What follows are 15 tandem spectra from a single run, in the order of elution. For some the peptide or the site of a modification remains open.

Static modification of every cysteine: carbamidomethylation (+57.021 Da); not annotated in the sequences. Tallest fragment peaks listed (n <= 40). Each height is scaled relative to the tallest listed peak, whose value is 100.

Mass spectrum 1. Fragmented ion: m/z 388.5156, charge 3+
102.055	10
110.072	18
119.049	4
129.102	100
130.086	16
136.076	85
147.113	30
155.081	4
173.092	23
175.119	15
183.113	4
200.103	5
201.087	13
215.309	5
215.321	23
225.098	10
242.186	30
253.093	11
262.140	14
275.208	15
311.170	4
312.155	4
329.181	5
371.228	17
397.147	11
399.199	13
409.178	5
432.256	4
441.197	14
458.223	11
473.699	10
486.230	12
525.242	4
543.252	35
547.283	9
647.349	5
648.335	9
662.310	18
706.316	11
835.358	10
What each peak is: 147.113 -> y1 +K, 262.140 -> y2 +D, 399.199 -> y3 +H, 200.103 -> y3^2+, 486.230 -> y4 +S, 543.252 -> y5 +G, 706.316 -> y6 +Y, 835.358 -> y7 +E, 329.181 -> b3 +KAE, 458.223 -> b4 +E, 129.102 -> y1-18, 130.086 -> y1-17, 525.242 -> y5-18, 409.178 -> y7-18^2+, 473.699 -> y8-18^2+, 183.113 -> b2-17, 311.170 -> b3-18, 312.155 -> b3-17, 441.197 -> b4-17, 173.092 -> internal AE-28, 201.087 -> internal AE, 225.098 -> internal SH, 253.093 -> internal HD, 397.147 -> internal GSHD, 102.055 -> E immonium, 110.072 -> H immonium, 136.076 -> Y immonium
Best hit: KAEEYGSHDK
Probability: 0.99
Calculated mass: 1162.5255 Da | Precursor error: -0.4 ppm | Bonds covered: 7 of 9 | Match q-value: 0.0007

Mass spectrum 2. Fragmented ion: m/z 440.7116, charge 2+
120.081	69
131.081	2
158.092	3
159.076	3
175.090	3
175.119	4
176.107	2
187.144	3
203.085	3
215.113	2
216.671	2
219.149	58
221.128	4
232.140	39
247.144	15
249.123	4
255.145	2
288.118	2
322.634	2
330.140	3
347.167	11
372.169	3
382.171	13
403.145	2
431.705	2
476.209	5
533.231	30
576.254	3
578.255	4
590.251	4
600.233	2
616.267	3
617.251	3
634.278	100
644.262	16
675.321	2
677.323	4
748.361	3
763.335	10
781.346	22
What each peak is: 175.119 -> y1 +R, 232.140 -> y2 +G, 347.167 -> y3 +D, 476.209 -> y4 +E, 533.231 -> y5 +G, 634.278 -> y6 +T, 781.346 -> y7 +F, 247.144 -> b2 +VF, 158.092 -> y1-17, 215.113 -> y2-17, 330.140 -> y3-17, 616.267 -> y6-18, 617.251 -> y6-17, 763.335 -> y7-18, 382.171 -> y7-18^2+, 219.149 -> a2, 431.705 -> parent-18^2+, 131.081 -> internal TG-28, 159.076 -> internal TG, 221.128 -> internal FT-28, 249.123 -> internal FT, 288.118 -> internal TGE, 403.145 -> internal TGED, 120.081 -> F immonium
Best hit: VFTGEDGR
Probability: 0.99
Calculated mass: 879.4086 Da | Precursor error: +0.0 ppm | Bonds covered: 7 of 7 | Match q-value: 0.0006

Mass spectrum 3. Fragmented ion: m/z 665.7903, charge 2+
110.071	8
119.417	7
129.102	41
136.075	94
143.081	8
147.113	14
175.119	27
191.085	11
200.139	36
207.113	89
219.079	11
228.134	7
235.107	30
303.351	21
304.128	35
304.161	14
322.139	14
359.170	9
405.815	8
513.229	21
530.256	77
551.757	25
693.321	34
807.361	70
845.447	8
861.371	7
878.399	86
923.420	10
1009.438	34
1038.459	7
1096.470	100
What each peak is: 175.119 -> y1 +R, 304.161 -> y2 +E, 530.256 -> y4 +PE, 693.321 -> y5 +Y, 807.361 -> y6 +N, 878.399 -> y7 +A, 1009.438 -> y8 +M, 1096.470 -> y9 +S, 235.107 -> b2 +AY, 322.139 -> b3 +S, 513.229 -> y4-17, 861.371 -> y7-17, 304.128 -> b3-18, 207.113 -> a2, 191.085 -> internal SM-28, 219.079 -> internal SM, 136.075 -> Y immonium
Best hit: AYSMANYPEER
Probability: 0.99
Calculated mass: 1329.5660 Da | Precursor error: +0.1 ppm | Bonds covered: 8 of 10 | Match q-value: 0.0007

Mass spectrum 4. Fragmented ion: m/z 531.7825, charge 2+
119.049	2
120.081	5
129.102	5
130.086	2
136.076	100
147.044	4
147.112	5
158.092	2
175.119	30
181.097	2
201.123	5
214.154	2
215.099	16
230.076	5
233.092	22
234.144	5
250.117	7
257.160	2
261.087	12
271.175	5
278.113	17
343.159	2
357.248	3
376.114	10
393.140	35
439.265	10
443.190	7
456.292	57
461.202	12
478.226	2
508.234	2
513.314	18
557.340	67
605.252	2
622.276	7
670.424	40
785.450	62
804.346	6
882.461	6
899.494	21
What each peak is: 175.119 -> y1 +R, 456.292 -> y4 +PAL, 557.340 -> y5 +T, 670.424 -> y6 +I, 785.450 -> y7 +D, 899.494 -> y8 +N, 278.113 -> b2 +YN, 393.140 -> b3 +D, 158.092 -> y1-17, 271.175 -> y2-17, 439.265 -> y4-17, 882.461 -> y8-17, 261.087 -> b2-17, 376.114 -> b3-17, 250.117 -> a2, 230.076 -> internal ND, 343.159 -> internal NDI, 136.076 -> Y immonium
Best hit: YNDITPALR
Probability: 0.99
Calculated mass: 1061.5506 Da | Precursor error: -0.1 ppm | Bonds covered: 6 of 8 | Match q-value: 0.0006

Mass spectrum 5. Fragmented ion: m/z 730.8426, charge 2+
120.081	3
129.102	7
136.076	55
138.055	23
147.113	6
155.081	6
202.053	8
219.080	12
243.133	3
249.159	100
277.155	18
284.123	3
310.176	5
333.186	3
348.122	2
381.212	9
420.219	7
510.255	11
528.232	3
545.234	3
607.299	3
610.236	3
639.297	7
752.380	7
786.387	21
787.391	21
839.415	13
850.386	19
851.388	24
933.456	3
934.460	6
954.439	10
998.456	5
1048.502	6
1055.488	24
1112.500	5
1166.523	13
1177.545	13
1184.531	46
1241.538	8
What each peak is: 147.113 -> y1 +K, 310.176 -> y2 +Y, 381.212 -> y3 +A, 510.255 -> y4 +E, 639.297 -> y5 +E, 752.380 -> y6 +L, 839.415 -> y7 +S, 954.439 -> y8 +D, 1055.488 -> y9 +T, 1184.531 -> y10 +E, 277.155 -> b2 +YI, 129.102 -> y1-18, 1166.523 -> y10-18, 249.159 -> a2, 243.133 -> internal IE, 136.076 -> Y immonium
Best hit: YIETDSLEEAYK
Probability: 0.70
Next best: YIETDSIEEAYK (0.30)
I/L variants: identical fragment masses.
Probably mixed in: AM[Oxidation]ENFPM[Oxidation]WSGTR (2+, m/z 729.81): 219.080 -> b2, 333.186 -> y3, 348.122 -> b3, 420.219 -> y4, 850.386 -> y7

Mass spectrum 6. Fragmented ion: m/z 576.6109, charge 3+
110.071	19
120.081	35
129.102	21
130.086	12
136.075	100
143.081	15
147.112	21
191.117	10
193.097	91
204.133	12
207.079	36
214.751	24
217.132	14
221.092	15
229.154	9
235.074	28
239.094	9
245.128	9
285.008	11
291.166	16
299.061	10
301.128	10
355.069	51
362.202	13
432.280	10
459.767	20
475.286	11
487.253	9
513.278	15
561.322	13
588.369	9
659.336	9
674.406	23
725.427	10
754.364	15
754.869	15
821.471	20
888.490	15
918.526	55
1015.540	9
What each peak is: 147.112 -> y1 +K, 204.133 -> y2 +G, 291.166 -> y3 +S, 362.202 -> y4 +A, 475.286 -> y5 +L, 588.369 -> y6 +L, 725.427 -> y7 +H, 888.490 -> y8 +Y, 513.278 -> y9^2+ +H, 754.364 -> y13^2+, 221.092 -> b2 +GY, 129.102 -> y1-18, 130.086 -> y1-17, 659.336 -> y11-18^2+, 193.097 -> a2, 301.128 -> internal YH, 110.071 -> H immonium, 120.081 -> F immonium, 136.075 -> Y immonium, 754.869 -> y13^2+ isotope
Best hit: GYGDFYHYHLLASGK
Probability: 0.99
Calculated mass: 1726.8104 Da | Precursor error: +0.3 ppm | Bonds covered: 10 of 14 | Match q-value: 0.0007

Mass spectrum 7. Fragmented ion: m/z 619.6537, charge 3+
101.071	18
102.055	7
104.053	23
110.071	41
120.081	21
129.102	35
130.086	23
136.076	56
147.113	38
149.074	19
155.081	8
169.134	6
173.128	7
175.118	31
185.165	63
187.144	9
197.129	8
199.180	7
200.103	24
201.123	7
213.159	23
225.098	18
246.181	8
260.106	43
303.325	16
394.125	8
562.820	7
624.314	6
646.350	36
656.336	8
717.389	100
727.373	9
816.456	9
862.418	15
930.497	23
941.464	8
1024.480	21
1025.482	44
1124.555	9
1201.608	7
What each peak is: 175.118 -> y1 +R, 646.350 -> y5, 717.389 -> y6 +A, 816.456 -> y7 +V, 930.497 -> y8 +N, 1201.608 -> y11 +AAE, 200.103 -> b2 +AQ, 656.336 -> b7, 727.373 -> b8 +A, 101.071 -> Q immonium, 102.055 -> E immonium
Best hit: AQASGQLAAENVATQLER
Probability: 0.90
Calculated mass: 1855.9388 Da | Precursor error: +0.3 ppm | Bonds covered: 8 of 17 | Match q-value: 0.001

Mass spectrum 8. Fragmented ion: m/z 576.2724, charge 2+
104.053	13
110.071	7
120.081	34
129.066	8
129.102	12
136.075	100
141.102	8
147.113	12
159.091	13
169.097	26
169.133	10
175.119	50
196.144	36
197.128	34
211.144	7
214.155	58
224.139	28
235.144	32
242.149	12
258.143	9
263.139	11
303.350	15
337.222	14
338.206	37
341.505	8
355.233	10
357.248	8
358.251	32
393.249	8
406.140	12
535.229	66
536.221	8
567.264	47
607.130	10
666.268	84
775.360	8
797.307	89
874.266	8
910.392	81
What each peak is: 175.119 -> y1 +R, 535.229 -> y5, 666.268 -> y6 +M, 797.307 -> y7 +M, 910.392 -> y8 +L, 242.149 -> b2 +QL, 355.233 -> b3 +L, 224.139 -> b2-18, 337.222 -> b3-18, 338.206 -> b3-17, 214.155 -> a2, 567.264 -> parent-18^2+, 104.053 -> M immonium
Best hit: QLLMMGGMDR
Probability: 0.99
Calculated mass: 1150.5297 Da | Precursor error: +0.5 ppm | Bonds covered: 5 of 9 | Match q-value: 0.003

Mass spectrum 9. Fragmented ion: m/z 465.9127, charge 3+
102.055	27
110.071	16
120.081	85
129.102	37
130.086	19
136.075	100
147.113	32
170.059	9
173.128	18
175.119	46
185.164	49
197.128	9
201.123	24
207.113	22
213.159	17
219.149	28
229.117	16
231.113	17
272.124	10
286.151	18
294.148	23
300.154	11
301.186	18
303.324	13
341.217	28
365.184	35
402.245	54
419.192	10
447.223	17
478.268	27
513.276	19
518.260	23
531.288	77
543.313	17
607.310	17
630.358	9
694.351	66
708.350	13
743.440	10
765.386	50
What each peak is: 175.119 -> y1 +R, 402.245 -> y3 +VQ, 531.288 -> y4 +E, 694.351 -> y5 +Y, 765.386 -> y6 +A, 447.223 -> b4, 518.260 -> b5 +A, 286.151 -> y2-17, 513.276 -> y4-18, 219.149 -> a2, 201.123 -> internal VE-28, 229.117 -> internal VE, 272.124 -> internal EAA, 300.154 -> internal VEA, 102.055 -> E immonium, 120.081 -> F immonium, 136.075 -> Y immonium
Best hit: FVEAAIAYEVQR
Probability: 0.99
Calculated mass: 1394.7194 Da | Precursor error: -2.2 ppm | Bonds covered: 7 of 11 | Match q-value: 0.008

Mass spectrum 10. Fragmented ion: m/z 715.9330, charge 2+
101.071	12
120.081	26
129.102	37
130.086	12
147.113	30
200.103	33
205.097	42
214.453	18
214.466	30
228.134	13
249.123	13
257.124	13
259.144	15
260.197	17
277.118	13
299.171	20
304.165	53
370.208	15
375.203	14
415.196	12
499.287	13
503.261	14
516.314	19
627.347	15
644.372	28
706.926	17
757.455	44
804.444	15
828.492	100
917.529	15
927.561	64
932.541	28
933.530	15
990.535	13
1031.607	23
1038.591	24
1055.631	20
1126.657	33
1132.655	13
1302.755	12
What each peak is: 147.113 -> y1 +K, 260.197 -> y2 +L, 932.541 -> y9, 1031.607 -> y10 +V, 1132.655 -> y11 +T, 1302.755 -> y13 +GL, 129.102 -> y1-18, 130.086 -> y1-17, 706.926 -> parent-18^2+
Best hit: KGLTVSGLSINTLK
Probability: 0.90
Calculated mass: 1429.8504 Da | Precursor error: +0.7 ppm | Bonds covered: 6 of 13 | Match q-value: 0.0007

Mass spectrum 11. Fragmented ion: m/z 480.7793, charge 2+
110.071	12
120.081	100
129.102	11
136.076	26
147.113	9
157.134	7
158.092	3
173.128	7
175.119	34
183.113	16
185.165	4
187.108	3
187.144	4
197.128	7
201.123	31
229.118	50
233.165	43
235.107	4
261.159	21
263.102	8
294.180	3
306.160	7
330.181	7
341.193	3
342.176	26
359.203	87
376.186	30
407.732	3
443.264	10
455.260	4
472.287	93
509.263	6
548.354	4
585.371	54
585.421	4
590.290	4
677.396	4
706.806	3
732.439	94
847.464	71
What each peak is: 175.119 -> y1 +R, 359.203 -> y3 +PS, 472.287 -> y4 +I, 585.371 -> y5 +I, 732.439 -> y6 +F, 847.464 -> y7 +D, 229.118 -> b2 +ID, 376.186 -> b3 +F, 158.092 -> y1-17, 341.193 -> y3-18, 342.176 -> y3-17, 455.260 -> y4-17, 201.123 -> a2, 233.165 -> internal FI-28, 235.107 -> internal DF-28, 261.159 -> internal FI, 263.102 -> internal DF, 120.081 -> F immonium
Best hit: IDFIIPSR
Probability: 0.99
Calculated mass: 959.5440 Da | Precursor error: +0.0 ppm | Bonds covered: 6 of 7 | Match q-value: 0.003

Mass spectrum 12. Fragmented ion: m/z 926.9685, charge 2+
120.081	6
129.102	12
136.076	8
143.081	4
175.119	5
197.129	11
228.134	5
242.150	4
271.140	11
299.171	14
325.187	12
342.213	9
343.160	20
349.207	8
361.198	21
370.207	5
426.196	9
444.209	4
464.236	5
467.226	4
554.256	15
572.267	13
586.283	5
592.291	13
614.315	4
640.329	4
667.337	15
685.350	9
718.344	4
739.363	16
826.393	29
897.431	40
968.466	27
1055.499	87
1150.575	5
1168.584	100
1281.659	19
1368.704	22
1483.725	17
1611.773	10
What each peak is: 349.207 -> y3 +TTK, 464.236 -> y4 +D, 592.291 -> y5 +Q, 739.363 -> y6 +F, 826.393 -> y7 +S, 897.431 -> y8 +A, 968.466 -> y9 +A, 1055.499 -> y10 +S, 1168.584 -> y11 +I, 1281.659 -> y12 +I, 1368.704 -> y13 +S, 1483.725 -> y14 +D, 1611.773 -> y16 +GA, 143.081 -> b2 +AA, 242.150 -> b3 +V, 299.171 -> b4 +G, 370.207 -> b5 +A, 572.267 -> b7 +DS, 685.350 -> b8 +I, 129.102 -> y1-18, 1150.575 -> y11-18, 467.226 -> b6-18, 554.256 -> b7-18, 667.337 -> b8-18, 342.213 -> a5, 228.134 -> internal AVG, 343.160 -> internal VGAD, 120.081 -> F immonium
Best hit: AAVGADSIISAASFQDTTK
Probability: 0.99
Calculated mass: 1851.9214 Da | Precursor error: +0.6 ppm | Bonds covered: 15 of 18 | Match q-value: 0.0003

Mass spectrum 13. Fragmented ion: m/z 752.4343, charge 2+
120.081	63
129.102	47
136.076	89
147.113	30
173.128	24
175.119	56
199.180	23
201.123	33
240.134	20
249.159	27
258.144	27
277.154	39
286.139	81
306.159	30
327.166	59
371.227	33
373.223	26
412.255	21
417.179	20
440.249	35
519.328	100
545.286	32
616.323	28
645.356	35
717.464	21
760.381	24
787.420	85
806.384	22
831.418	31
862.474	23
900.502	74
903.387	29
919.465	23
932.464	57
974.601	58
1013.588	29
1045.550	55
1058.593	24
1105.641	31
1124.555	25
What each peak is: 147.113 -> y1 +K, 519.328 -> y4 +PFK, 717.464 -> y6 +VV, 974.601 -> y9 +GTV, 1105.641 -> y10 +M, 286.139 -> b3 +IGD, 129.102 -> y1-18, 258.144 -> a3, 373.223 -> internal PFK, 417.179 -> internal GDLM, 120.081 -> F immonium
Best hit: IGDLMGTVVVPFKK
Probability: 0.90
Calculated mass: 1502.8531 Da | Precursor error: +0.6 ppm | Bonds covered: 6 of 13 | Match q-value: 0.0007

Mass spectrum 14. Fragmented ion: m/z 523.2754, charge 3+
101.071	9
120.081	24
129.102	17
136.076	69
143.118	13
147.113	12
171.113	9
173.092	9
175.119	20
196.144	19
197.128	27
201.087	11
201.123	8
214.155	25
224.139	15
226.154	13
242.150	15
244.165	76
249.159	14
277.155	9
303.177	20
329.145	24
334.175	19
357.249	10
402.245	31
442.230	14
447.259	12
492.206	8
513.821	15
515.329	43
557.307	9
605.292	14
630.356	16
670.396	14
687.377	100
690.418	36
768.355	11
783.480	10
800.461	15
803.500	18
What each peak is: 175.119 -> y1 +R, 303.177 -> y2 +Q, 402.245 -> y3 +V, 515.329 -> y4 +L, 630.356 -> y5 +D, 687.377 -> y6 +G, 800.461 -> y7 +I, 201.087 -> b2 +AE, 329.145 -> b3 +Q, 442.230 -> b4 +I, 605.292 -> b5 +Y, 768.355 -> b6 +Y, 173.092 -> a2, 143.118 -> internal IG-28, 171.113 -> internal IG, 214.155 -> internal QI-28, 242.150 -> internal QI, 249.159 -> internal IY-28, 277.155 -> internal IY, 334.175 -> internal YIG, 101.071 -> Q immonium, 136.076 -> Y immonium
Best hit: AEQIYYIGDLVQR
Probability: 0.99
Calculated mass: 1566.8042 Da | Precursor error: +0.1 ppm | Bonds covered: 11 of 12 | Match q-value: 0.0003

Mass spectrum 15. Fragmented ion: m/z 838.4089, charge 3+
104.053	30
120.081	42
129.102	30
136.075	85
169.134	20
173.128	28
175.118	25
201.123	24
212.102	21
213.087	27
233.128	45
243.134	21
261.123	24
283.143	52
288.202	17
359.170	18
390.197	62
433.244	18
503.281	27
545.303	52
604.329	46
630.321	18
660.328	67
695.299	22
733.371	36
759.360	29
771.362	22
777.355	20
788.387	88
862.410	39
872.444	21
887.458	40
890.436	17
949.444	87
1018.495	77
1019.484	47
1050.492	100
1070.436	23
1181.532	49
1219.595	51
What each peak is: 390.197 -> y3 +NEK, 503.281 -> y4 +L, 604.329 -> y5 +T, 733.371 -> y6 +E, 862.410 -> y7 +E, 949.444 -> y8 +S, 1050.492 -> y9 +T, 1181.532 -> y10 +M, 201.123 -> b2 +IS, 1219.595 -> b11, 129.102 -> y1-18, 173.128 -> a2, 212.102 -> internal PN, 233.128 -> internal PY-28, 243.134 -> internal LE, 261.123 -> internal PY, 359.170 -> internal PNF, 630.321 -> internal PNFSAL, 104.053 -> M immonium, 120.081 -> F immonium, 136.075 -> Y immonium
Best hit: ISPYPNFSALELMTSEETLNEK
Probability: 0.90
Calculated mass: 2512.2043 Da | Precursor error: +0.2 ppm | Bonds covered: 10 of 21 | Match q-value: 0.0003

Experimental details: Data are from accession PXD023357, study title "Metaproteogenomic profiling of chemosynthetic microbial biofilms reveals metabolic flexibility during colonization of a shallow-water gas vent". The sample: organism: microbial mat metagenome (Epsilon- and Gammaproteobacteria); material: filamentous microbial biofilm; setting: shallow-water marine gas vent, about 3 m depth; extract: total protein, Laemmli buffer and urea, in-gel trypsin digest; method: label-free nanoLC-MS/MS, C18, Q Exactive HF, data-dependent acquisition. The protein sample was treated with trypsin for digestion.